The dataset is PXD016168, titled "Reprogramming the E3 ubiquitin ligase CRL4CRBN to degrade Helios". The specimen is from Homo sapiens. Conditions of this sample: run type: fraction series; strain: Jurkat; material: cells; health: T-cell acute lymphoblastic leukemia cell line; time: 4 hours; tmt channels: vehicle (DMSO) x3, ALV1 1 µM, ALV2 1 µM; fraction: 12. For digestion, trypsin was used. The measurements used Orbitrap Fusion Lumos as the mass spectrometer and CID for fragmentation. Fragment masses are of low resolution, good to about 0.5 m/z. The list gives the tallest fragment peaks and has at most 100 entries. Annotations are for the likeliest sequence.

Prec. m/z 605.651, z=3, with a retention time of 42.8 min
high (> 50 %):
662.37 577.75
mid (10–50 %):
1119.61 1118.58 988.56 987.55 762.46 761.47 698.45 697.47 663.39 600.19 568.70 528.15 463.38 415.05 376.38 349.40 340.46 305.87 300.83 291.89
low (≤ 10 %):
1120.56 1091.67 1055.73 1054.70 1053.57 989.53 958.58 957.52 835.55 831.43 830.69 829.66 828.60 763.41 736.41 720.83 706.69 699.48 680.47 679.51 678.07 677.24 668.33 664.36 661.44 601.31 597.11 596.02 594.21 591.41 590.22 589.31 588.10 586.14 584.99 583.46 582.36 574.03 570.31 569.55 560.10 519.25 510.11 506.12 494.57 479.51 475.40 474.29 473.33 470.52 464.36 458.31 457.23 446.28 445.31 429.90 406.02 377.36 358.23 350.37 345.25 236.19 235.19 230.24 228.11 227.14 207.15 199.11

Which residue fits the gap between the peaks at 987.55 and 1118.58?
The residue mass of methionine (M) is 131.04, which matches the gap of 131.03.

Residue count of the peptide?
It has 12 residues.

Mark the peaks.
y8 2+ at 577.75, b4 at 662.37, y4 at 697.47, y4 2+ at 349.40, y2 at 463.38, y7 2+ at 528.15, b5 at 761.47, b4 13C at 663.39, y3 2+ at 300.83, b7 at 987.55, y5 2+ at 415.05, b8 at 1118.58, y1 at 376.38, b10 2+ or y10-NH3 2+ at 677.24, y2 13C at 464.36, b6 2+ at 429.90, y2-H2O at 445.31, y5 at 828.60, y3-NH3 at 583.46, y1 13C at 377.36, y4-H2O at 679.51, y7 at 1054.70, y3-H2O at 582.36, y4-H2O 13C at 680.47

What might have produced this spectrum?
[TMT6plex]-DTTDVPEMPHSK[TMT6plex] (confidence 99%)

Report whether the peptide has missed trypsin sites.
Missed cleavages: none.

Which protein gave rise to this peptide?
Tyrosine-protein kinase ABL1 (ABL1, P00519), residues 543 to 554.